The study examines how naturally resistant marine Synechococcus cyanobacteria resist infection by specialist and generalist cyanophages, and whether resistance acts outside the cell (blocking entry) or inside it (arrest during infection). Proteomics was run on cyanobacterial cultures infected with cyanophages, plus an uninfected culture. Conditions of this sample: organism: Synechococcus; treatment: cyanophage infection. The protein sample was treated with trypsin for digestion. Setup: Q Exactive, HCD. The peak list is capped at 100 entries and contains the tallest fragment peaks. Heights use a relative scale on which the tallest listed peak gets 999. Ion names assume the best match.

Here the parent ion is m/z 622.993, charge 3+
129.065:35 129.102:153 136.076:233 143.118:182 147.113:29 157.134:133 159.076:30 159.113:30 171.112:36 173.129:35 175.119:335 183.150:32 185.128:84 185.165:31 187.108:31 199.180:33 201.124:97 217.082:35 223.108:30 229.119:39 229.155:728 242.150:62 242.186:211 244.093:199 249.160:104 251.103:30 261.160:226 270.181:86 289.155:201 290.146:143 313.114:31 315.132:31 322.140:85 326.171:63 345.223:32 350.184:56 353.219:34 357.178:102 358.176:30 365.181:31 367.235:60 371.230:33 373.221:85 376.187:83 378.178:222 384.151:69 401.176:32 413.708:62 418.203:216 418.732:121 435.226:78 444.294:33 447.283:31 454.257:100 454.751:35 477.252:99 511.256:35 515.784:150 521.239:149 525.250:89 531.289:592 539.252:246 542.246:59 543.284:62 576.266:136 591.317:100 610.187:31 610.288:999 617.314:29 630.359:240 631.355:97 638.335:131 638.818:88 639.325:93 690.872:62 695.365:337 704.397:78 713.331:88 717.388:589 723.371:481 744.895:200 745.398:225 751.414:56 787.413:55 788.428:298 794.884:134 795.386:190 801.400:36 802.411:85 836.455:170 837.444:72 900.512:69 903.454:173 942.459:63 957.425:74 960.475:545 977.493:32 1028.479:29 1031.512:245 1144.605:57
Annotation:
  610.288 b5
  531.289 y4
  717.388 y6
  960.475 y9
  723.371 b6
  175.119 y1
  788.428 y7
  539.252 b4
  1031.512 y10
  630.359 y5
  136.076 immonium Y
  261.160 a2
  418.203 y3
  289.155 b2
  244.093 internal-QD
  903.454 y8
  836.455 b7
  521.239 b4-H2O
  290.146 y2
  157.134 internal-AL-CO
  357.178 internal-LQD
  322.140 internal-SYA
  185.128 internal-AL
  376.187 b3
  435.226 internal-SYAL
  942.459 y9-H2O
  242.150 internal-LQ
  1144.605 y11
  129.065 internal-AG
  511.256 a4
  371.230 internal-ASVL
  401.176 y3-NH3
  187.108 internal-VS
  315.132 internal-AGDA
  159.113 internal-VS-CO
  251.103 internal-SY
  159.076 internal-AS
  223.108 internal-SY-CO
  358.176 b3-H2O
  617.314 p-NH3(3+)
Ranked matches: {"[+26.0157]-YVSYALLAGDASVLQDR": "probable"}
Modified residues: an acetaldehyde adduct on the N-terminus | Calculated monoisotopic mass: 1865.9523 Da | Matched intensity: 56% | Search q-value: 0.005 | Order taken from the database: Y1-V2